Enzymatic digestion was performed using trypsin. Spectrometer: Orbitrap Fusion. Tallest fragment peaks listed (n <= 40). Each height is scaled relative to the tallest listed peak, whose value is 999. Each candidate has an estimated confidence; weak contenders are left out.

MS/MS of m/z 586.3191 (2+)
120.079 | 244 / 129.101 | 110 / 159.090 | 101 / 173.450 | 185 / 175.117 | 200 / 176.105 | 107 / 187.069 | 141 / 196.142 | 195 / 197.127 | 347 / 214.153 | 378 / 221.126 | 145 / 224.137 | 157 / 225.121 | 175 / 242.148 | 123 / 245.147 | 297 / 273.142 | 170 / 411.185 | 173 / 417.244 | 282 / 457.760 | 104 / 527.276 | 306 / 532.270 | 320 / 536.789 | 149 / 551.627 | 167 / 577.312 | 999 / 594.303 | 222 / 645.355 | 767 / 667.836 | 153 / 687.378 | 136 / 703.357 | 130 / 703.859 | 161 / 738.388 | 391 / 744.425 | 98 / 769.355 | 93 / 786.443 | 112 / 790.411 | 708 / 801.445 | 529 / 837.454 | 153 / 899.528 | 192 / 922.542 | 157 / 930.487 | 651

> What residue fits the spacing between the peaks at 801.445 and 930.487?
The difference is 129.042, which corresponds to glutamate (E), residue mass 129.043.

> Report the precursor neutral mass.
Take the m/z, subtract 1.00728, multiply what remains by 2, and you get 1170.624 Da.

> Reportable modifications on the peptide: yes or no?
No, none.

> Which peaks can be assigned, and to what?
175.117 y1
417.244 y3
532.270 y4
645.355 y5
744.425 y6
801.445 y7
930.487 y8
242.148 b2
527.276 b5
224.137 b2-H2O
225.121 b2-NH3
411.185 b4-NH3
214.153 a2
577.312 precursor-H2O++
187.069 internal-EG

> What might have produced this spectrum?
- QIEGVLDIER (prob. 99%)

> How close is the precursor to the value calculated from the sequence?
The mass error is -0.7 ppm, as the calculated m/z is 586.3195.

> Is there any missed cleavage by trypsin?
There are none.

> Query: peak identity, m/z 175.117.
The signal at m/z 175.117 corresponds to y1, namely the last residue (R), charge 1+.

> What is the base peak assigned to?
The m/z 577.312 peak is precursor-H2O++, meaning the whole peptide after loss of water.